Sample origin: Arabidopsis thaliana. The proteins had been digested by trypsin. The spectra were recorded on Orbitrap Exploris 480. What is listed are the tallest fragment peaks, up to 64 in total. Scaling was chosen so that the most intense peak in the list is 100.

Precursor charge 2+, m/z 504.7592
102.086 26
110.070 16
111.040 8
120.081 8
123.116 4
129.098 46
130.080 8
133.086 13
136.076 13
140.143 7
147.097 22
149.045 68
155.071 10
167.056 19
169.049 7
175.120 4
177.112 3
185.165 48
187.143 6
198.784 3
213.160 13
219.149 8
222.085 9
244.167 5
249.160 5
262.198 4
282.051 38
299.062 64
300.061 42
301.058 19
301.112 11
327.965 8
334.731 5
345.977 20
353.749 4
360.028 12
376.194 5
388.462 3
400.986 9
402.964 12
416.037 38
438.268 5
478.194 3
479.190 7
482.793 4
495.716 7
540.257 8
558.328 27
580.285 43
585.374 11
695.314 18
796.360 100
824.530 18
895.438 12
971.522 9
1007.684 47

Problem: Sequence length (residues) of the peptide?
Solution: Length: 10 residues.

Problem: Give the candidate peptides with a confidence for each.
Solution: IVTDGFSGGR, very strong, 99%

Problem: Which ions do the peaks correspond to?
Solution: 796.360 = y(8), 185.165 = a(2), 580.285 = y(6), 695.314 = y(7), 213.160 = b(2), 895.438 = y(9), 120.081 = immonium F, 376.194 = y(4), 175.120 = y(1)

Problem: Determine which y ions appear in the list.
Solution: y1, y4, y6, y7, y8 and y9.

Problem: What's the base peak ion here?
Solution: The identity of the m/z 796.360 peak is y(8): the last 8 residues (TDGFSGGR), charge 1+.